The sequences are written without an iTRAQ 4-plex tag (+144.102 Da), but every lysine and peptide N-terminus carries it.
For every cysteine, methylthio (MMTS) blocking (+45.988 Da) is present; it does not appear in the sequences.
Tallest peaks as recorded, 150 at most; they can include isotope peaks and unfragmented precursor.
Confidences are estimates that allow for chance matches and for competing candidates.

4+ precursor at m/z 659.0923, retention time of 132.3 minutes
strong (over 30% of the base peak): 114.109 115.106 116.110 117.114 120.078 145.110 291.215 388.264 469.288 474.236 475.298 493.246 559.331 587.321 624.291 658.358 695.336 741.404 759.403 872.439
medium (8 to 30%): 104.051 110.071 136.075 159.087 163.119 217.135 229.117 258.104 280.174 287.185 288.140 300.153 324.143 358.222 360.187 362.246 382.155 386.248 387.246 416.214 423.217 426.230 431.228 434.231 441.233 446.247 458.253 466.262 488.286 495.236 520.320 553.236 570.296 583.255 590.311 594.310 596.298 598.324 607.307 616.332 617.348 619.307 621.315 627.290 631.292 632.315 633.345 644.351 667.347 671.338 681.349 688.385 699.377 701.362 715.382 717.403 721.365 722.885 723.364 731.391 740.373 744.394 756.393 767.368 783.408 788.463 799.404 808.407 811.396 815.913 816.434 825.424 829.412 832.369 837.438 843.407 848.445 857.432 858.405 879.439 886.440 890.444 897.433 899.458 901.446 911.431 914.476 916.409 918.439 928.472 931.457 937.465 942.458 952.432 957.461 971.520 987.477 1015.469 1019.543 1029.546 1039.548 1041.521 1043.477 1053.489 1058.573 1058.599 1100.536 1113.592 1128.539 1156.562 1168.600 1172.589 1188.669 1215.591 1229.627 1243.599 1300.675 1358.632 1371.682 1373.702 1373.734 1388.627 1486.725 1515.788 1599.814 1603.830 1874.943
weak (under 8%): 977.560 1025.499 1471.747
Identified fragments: 291.215 -> y1, 388.264 -> y2, 475.298 -> y3, 788.463 -> y6, 1058.599 -> y8, 1373.734 -> y10, 722.885 -> y11++, 1515.788 -> y12, 815.913 -> y13++, 1874.943 -> y15, 474.236 -> b3, 587.321 -> b4, 759.403 -> b6, 890.444 -> b7, 570.296 -> b4-NH3, 741.404 -> b6-H2O, 872.439 -> b7-H2O, 1100.536 -> b9-H2O, 1243.599 -> b11-NH3, 446.247 -> a3, 559.331 -> a4, 258.104 -> internal-DAA, 300.153 -> internal-IDA, 104.051 -> imm(M), 114.109 -> tag reporter, 115.106 -> tag reporter, 116.110 -> tag reporter, 117.114 -> tag reporter
Best match: SQNLATMIDAAWENRAEISPK, 99%
Modified residues: only the fixed ones; Molecular formula: C108[13C]6H185N31[15N]2O36S; Monoisotopic mass: 2632.3523 Da; Mass error: -4.6 ppm; Matched intensity: 35%; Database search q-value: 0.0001; Source protein: 2,3,4,5-tetrahydropyridine-2,6-dicarboxylate N-succinyltransferase (dapD, A0A2W1K3Z8); Protein positions: 2-22; Species: Acidithiobacillus ferrooxidans; Measured neutral mass: 2632.340 Da

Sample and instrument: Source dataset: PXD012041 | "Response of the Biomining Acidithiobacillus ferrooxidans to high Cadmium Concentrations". The sample was sourced from Acidithiobacillus ferrooxidans ATCC 53993. The sample: strain: ATCC 53993; material: cells; itraq mix: control (114), adapted to 100 mM CdSO4 (115), 60 min shock in 75 mM CdSO4 (116). Proteins were cut into peptides with trypsin. Which instrument? TripleTOF 5600.